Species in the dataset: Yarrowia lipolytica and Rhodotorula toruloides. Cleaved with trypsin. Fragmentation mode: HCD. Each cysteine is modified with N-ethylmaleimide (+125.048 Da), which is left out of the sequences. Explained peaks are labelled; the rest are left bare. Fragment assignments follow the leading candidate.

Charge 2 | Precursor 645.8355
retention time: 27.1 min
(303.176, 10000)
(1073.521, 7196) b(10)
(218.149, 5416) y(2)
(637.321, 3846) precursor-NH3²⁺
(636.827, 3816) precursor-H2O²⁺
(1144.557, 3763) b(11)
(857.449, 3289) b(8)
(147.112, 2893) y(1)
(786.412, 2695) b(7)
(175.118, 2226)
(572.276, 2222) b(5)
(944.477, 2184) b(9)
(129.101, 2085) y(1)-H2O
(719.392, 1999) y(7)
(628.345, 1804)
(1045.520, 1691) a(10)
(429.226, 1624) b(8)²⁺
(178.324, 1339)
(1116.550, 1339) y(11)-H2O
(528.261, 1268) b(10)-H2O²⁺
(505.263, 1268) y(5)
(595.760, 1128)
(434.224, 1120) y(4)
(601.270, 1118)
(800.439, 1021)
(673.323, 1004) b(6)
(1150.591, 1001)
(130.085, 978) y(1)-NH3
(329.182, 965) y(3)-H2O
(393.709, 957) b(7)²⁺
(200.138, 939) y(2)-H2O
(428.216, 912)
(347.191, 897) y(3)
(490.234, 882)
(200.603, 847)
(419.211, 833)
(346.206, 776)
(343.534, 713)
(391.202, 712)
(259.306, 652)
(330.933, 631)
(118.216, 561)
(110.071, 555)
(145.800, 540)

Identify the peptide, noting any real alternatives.
RNSVDTLASEAK [99%]

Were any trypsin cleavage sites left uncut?
1 (after R1).

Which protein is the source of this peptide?
RHTO0S04e03356g1_1 (RHTO0S_04e03356g, A0A061AV43, Rhodotorula toruloides), residues 821 to 832; the same sequence is also encoded elsewhere (other genes: 1).